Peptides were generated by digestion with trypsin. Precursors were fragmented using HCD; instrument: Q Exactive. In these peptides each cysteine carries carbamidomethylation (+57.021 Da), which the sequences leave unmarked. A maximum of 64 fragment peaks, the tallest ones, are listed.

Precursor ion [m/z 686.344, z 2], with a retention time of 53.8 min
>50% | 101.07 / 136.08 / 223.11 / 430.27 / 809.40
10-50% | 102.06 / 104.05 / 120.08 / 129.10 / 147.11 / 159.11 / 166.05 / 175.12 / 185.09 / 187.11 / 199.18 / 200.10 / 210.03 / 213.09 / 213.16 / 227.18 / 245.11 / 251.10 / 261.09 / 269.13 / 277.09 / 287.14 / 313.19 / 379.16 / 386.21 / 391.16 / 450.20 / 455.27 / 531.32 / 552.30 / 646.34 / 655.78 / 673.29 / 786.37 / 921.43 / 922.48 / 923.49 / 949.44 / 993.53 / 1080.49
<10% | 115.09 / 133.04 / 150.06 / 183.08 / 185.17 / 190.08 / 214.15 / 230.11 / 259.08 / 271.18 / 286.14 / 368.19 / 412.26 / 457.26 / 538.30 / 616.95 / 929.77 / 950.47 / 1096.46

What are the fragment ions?
147.11 -> y1; 430.27 -> y4; 531.32 -> y5; 646.34 -> y6; 809.40 -> y7; 993.53 -> y9; 251.10 -> b2; 379.16 -> b3; 450.20 -> b4; 129.10 -> y1-18; 412.26 -> y4-18; 552.30 -> y10-18^2; 223.11 -> a2; 286.14 -> internal TPS; 313.19 -> internal QAI; 101.07 -> imm. Q; 136.08 -> imm. Y

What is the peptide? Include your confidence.
SYQAIYDTPSVK
Estimated confidence: 99%